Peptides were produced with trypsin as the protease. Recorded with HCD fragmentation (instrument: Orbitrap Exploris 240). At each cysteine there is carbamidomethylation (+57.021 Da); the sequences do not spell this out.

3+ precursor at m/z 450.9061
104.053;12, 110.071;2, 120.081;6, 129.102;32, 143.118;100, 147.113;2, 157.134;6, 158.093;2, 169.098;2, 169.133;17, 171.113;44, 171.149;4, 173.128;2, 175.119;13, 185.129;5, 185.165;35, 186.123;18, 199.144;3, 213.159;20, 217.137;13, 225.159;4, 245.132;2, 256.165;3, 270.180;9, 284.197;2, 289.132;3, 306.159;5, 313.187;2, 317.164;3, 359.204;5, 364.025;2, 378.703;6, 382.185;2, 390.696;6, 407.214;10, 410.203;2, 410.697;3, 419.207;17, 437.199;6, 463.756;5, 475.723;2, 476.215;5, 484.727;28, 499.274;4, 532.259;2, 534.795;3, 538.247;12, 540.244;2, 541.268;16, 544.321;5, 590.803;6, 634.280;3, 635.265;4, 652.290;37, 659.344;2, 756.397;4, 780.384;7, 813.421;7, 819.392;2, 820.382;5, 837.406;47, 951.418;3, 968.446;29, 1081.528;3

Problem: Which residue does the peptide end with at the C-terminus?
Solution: Arginine, i.e. R.

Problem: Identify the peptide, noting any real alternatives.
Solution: AVVLMGKNTMMR
ID confidence: 0.99

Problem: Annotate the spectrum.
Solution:
104.053,immonium M
143.118,a2+
158.093,y1-NH3+
171.113,b2+
171.149,internal VV-CO
175.119,y1+
185.165,internal VL-CO
186.123,internal GK
199.144,internal VV
213.159,internal VL
217.137,internal LM-CO
245.132,internal LM
270.180,b3+
289.132,y2-NH3+
306.159,y2+
317.164,internal MGK
382.185,y6-NH3++
390.696,y6++
410.203,y7-H2O++
410.697,y7-NH3++
419.207,y7++
437.199,y3+
475.723,y8-H2O++
476.215,y8-NH3++
484.727,y8++
532.259,y9-H2O++
538.247,y4+
541.268,y9++
590.803,y10++
634.280,y5-H2O+
635.265,y5-NH3+
652.290,y5+
780.384,y6+
819.392,y7-H2O+
820.382,y7-NH3+
837.406,y7+
951.418,y8-NH3+
968.446,y8+
1081.528,y9+